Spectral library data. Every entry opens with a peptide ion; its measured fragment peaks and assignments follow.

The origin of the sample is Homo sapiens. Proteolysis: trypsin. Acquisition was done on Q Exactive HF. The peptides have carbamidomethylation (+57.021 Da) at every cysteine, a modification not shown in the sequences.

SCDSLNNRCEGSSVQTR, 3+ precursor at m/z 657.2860
    (175.119 | 6) = y1
    (187.144 | 24)
    (212.102 | 3)
    (213.033 | 17)
    (215.138 | 11)
    (215.548 | 4)
    (220.075 | 14) = a2
    (248.070 | 31) = b2
    (272.086 | 12)
    (276.063 | 5) = int. CD
    (329.182 | 4)
    (363.097 | 15) = b3
    (450.128 | 4) = b4
    (493.712 | 4)
    (550.732 | 11)
    (590.315 | 5) = y5
    (647.298 | 11) = y11^2
    (677.349 | 5) = y6
    (704.316 | 31) = y12^2
    (719.258 | 5)
    (734.370 | 27) = y7
    (735.383 | 11)
    (760.864 | 25) = y13^2
    (799.436 | 33)
    (804.384 | 45) = y14^2
    (818.332 | 4)
    (852.890 | 4) = y15-H2O^2
    (853.383 | 14) = y15-NH3^2
    (861.892 | 100) = y15^2
    (986.424 | 28)
    (987.415 | 5)
    (1100.459 | 10)
    (1105.538 | 3)
Reliability: 99%